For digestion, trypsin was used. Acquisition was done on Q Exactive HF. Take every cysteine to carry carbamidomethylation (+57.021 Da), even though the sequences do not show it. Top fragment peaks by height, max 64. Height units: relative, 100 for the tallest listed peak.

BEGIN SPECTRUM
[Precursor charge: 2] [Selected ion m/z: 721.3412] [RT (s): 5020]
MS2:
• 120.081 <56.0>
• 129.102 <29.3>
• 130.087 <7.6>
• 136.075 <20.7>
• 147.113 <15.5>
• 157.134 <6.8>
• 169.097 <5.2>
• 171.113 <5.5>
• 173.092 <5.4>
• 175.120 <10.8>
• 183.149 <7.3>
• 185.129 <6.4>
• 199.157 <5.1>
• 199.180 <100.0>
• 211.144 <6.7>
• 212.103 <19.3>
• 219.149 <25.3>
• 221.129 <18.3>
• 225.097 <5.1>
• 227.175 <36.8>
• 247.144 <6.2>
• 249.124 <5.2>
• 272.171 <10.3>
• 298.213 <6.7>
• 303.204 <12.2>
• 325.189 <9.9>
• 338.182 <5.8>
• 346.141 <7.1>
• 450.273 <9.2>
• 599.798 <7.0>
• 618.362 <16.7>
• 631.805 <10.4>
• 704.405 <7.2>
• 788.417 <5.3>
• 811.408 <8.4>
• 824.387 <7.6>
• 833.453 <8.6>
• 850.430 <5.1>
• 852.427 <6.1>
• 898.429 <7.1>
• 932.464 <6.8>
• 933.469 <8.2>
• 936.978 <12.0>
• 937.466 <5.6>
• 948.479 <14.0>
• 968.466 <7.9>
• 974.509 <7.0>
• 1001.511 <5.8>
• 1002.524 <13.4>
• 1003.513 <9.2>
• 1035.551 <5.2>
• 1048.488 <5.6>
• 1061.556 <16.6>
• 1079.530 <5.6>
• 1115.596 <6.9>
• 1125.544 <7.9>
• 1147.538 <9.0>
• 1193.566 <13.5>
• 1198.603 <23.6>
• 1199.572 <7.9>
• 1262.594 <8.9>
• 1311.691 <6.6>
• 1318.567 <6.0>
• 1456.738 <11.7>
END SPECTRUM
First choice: TFNMDEYVGIPR
Posterior probability: 99%
PTMs: none
Elemental formula: C64H96N16O20S
Error: -2.0 ppm
Bonds covered: 7 of 11
Peaks accounted for:
Imm-F 120.081
Imm-Y 136.075
y1 175.120
a2 221.129
b2 249.124
y2 272.171
b3-NH3 346.141
y6 704.405
y7 833.453
y8 948.479
y9 1079.530
y10 1193.566